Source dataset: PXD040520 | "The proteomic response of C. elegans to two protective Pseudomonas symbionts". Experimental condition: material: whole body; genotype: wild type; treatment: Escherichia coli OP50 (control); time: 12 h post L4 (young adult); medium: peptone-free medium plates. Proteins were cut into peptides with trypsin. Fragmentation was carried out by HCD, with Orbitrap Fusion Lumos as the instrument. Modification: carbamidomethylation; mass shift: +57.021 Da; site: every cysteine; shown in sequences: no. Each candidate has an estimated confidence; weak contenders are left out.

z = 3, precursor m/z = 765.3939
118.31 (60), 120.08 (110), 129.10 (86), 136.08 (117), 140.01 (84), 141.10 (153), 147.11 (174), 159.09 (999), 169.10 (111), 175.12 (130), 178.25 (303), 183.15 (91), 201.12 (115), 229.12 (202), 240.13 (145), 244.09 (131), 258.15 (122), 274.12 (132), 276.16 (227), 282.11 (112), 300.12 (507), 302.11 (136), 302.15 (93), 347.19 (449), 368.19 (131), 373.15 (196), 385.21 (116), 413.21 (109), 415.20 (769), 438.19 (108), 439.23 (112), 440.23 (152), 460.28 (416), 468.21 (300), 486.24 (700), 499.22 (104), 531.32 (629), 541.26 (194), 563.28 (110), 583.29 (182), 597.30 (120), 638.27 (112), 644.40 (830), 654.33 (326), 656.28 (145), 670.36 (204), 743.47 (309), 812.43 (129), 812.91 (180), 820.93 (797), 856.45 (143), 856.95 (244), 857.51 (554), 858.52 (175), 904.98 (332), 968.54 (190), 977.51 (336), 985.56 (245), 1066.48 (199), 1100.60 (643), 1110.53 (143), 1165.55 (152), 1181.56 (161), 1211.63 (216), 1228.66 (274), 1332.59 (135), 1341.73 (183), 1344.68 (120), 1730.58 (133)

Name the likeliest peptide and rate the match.
LDWAPAPSDLQDQNVLALAEK
Estimated probability: 99%

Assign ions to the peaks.
y1-H2O+ (129.10), internal AP-CO (141.10), y1+ (147.11), immonium W (159.09), internal AP (169.10), a2+ (201.12), b2+ (229.12), internal APA (240.13), y2-H2O+ (258.15), internal DW-CO (274.12), y2+ (276.16), internal PSD-H2O (282.11), internal PSD (300.12), internal DW (302.11), y3+ (347.19), internal DWA (373.15), internal PSDL (413.21), b3+ (415.20), y4+ (460.28), internal PAPSD (468.21), b4+ (486.24), y5+ (531.32), internal PSDLQ (541.26), b5+ (583.29), y6+ (644.40), b6+ (654.33), y7+ (743.47), y15-NH3++ (812.43), y15++ (820.93), y16++ (856.45), y16++ iso1 (856.95), y8+ (857.51), y17++ (904.98), y9-NH3+ (968.54), y9+ (985.56), y10+ (1100.60), y11-NH3+ (1211.63), y11+ (1228.66), y12+ (1341.73)

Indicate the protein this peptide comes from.
NADP-dependent oxidoreductase domain-containing protein (C07D8.6, P91020), residues 220 to 240.